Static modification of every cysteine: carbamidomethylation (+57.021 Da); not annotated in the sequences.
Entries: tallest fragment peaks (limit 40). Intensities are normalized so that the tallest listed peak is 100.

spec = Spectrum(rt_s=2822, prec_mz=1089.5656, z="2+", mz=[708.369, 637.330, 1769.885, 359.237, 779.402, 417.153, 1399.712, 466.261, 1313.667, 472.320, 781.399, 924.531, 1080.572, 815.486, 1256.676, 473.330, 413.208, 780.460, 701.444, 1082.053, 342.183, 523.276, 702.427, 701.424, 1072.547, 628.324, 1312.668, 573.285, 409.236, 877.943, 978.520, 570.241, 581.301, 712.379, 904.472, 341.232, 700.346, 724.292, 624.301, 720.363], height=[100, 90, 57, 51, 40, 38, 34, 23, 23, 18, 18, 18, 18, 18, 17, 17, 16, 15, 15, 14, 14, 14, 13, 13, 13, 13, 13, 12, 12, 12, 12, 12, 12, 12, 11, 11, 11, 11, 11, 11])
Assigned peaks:
b9: 708.369
b8: 637.330
y20: 1769.885
y3: 359.237
b10: 779.402
y14: 1399.712
b5: 466.261
y4: 472.320
parent-H2O++: 1080.572
y8: 815.486
b6: 523.276
y7: 701.424
y12++: 628.324
y13: 1312.668
b4: 409.236
y14++: 700.346
Call: [Gln->pyro-Glu]-QLALGGGGAASGPEDVNGTALIAR
ID confidence: 0.90
Modified residues: cyclisation to pyroglutamate on the N-terminus
Elemental formula: C92H152N28O33
Error: +4.1 ppm
Explained intensity: 60%
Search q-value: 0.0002
Source protein: Alanine--tRNA ligase (alaS, Q9A5C1)
Taxon: Caulobacter vibrioides

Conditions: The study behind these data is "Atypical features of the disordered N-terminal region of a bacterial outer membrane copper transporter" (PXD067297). The sample was obtained from Caulobacter vibrioides NA1000. The sample: strain: NA1000; medium: PYE. The sample was digested using trypsin. The instrument used was timsTOF Pro.